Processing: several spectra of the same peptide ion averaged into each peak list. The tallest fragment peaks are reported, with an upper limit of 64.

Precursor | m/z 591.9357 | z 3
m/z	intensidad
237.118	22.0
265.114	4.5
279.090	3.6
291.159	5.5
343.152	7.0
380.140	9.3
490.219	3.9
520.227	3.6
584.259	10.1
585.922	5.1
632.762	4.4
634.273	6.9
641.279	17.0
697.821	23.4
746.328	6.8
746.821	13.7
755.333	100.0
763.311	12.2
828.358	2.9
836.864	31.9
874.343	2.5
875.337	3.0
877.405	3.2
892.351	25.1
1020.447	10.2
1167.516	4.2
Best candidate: TYDLNFKEENNDGSK, probability 0.99
PTMs: none; Molecular formula: C75H112N20O30; Calculated mass: 1772.7853 Da; Matched intensity: 98%; Bond coverage: 11 of 14
Peak annotations:
| m/z | ion |
|---|---|
| 755.333 | y13 2+ |
| 836.864 | y14 2+ |
| 892.351 | y8 |
| 697.821 | y12 2+ |
| 237.118 | a2 |
| 641.279 | y11 2+ |
| 746.821 | y13-NH3 2+ |
| 763.311 | y7 |
| 1020.447 | y9 |
| 584.259 | y10 2+ |
| 380.140 | b3 |
| 343.152 | int. DLN |
| 634.273 | y6 |
| 746.328 | y13-H2O 2+ |
| 291.159 | y3 |
| 585.922 | precursor-H2O 3+ |
| 265.114 | b2 |
| 632.762 | y11-NH3 2+ |
| 1167.516 | y10 |
| 490.219 | int. DLNF |
| 520.227 | y5 |
| 279.090 | int. YD |
| 828.358 | y14-NH3 2+ |
| 874.343 | y8-H2O |

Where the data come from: The sample was obtained from Zea mays. MS/MS fragmentation: CID.